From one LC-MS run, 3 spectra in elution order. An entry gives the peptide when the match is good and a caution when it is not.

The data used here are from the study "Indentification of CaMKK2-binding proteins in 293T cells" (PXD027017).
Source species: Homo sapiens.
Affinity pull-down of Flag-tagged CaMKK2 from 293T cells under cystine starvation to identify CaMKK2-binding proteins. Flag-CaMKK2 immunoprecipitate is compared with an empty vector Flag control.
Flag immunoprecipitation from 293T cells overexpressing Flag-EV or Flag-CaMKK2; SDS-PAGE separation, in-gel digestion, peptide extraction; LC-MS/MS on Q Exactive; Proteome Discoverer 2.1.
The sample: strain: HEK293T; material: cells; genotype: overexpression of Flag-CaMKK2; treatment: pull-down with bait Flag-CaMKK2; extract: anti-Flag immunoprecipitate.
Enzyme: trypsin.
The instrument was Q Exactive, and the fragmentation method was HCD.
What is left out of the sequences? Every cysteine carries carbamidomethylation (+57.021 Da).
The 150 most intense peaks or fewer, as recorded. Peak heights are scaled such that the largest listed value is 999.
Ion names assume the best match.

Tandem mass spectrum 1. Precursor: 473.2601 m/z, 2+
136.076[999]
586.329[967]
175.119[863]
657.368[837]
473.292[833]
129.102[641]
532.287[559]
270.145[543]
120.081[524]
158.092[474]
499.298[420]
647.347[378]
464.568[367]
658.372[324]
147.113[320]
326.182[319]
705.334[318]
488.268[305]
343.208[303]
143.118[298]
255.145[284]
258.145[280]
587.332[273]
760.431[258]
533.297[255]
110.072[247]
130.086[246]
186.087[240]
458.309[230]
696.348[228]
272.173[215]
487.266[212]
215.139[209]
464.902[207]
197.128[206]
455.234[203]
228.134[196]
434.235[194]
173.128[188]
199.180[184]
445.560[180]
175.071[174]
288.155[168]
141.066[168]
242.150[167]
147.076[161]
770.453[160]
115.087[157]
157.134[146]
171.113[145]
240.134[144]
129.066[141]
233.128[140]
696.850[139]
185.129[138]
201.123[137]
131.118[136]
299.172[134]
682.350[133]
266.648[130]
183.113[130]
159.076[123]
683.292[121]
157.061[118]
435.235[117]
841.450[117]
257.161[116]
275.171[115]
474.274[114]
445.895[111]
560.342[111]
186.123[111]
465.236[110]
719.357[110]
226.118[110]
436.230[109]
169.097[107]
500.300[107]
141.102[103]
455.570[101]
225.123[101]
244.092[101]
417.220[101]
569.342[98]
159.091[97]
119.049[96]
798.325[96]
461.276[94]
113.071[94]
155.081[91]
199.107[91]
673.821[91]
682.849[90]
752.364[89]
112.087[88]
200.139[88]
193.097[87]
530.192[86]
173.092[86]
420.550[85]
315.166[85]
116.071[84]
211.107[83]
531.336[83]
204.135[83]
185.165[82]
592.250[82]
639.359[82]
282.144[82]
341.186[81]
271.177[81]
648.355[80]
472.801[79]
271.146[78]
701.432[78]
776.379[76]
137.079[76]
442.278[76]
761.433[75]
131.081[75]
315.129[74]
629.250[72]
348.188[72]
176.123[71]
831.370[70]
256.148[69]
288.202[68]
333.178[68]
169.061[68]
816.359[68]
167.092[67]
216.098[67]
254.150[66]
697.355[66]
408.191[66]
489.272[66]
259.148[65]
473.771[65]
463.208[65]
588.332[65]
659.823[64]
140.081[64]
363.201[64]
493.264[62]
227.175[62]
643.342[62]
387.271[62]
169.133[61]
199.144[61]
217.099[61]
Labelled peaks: none
Potential peptides: not identified

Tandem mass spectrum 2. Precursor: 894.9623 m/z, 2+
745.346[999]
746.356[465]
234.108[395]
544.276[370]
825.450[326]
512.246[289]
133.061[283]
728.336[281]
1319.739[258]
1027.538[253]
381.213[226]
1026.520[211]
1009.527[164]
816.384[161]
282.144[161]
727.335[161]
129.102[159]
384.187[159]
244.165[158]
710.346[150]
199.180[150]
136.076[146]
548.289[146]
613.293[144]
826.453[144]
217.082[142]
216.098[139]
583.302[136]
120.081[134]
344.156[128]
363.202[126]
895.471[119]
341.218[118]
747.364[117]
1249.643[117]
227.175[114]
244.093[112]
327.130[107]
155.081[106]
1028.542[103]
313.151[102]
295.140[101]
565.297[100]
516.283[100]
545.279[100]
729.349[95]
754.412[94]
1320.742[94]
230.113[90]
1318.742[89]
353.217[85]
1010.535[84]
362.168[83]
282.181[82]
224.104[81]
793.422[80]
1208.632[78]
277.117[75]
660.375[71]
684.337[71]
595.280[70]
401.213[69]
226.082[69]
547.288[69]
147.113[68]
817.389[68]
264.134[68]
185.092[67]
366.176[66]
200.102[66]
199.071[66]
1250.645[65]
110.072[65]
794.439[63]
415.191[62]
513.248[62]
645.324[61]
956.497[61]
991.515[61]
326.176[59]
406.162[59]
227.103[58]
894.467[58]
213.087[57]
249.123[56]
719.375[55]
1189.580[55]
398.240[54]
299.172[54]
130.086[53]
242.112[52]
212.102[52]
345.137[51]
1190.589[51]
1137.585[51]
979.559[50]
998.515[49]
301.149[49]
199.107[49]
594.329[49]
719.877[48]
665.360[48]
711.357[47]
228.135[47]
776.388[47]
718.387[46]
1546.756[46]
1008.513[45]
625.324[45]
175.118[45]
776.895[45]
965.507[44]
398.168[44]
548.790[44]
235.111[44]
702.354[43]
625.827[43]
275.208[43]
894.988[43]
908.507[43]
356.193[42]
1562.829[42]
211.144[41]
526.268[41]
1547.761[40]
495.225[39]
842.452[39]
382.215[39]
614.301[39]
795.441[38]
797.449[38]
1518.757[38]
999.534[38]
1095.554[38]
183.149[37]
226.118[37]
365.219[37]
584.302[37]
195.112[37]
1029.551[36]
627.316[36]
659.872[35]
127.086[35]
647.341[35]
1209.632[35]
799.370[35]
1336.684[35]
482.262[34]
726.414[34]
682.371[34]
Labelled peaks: none
Potential peptides: no reliable match

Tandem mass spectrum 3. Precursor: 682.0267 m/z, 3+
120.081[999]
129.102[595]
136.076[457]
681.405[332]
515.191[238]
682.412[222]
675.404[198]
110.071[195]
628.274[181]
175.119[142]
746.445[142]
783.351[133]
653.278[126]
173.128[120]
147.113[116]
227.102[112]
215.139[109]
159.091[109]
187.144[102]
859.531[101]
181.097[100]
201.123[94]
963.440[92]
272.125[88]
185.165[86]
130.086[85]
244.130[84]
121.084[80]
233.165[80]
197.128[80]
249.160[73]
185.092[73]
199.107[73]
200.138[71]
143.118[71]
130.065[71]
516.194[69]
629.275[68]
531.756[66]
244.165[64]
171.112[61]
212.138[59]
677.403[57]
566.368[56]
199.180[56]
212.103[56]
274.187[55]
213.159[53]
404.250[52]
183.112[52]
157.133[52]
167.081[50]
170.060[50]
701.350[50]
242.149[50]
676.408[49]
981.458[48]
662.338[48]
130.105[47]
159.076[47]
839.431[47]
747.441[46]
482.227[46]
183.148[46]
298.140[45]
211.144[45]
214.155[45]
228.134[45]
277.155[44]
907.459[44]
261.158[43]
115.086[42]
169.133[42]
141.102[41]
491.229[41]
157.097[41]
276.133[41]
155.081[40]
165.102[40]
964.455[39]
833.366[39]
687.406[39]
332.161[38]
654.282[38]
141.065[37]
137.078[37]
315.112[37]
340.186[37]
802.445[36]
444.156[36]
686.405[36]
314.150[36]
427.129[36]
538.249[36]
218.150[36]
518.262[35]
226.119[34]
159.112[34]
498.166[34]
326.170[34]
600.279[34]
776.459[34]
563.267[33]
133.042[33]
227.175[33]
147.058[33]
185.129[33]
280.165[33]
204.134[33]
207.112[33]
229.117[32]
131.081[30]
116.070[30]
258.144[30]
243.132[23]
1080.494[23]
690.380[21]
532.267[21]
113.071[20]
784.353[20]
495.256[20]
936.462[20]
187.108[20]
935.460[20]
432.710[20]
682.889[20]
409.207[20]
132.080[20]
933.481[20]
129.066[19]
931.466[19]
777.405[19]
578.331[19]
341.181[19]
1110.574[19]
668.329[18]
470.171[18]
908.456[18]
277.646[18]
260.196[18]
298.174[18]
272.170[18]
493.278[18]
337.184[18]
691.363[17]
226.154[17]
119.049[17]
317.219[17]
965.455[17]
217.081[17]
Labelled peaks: none
Potential peptides: unknown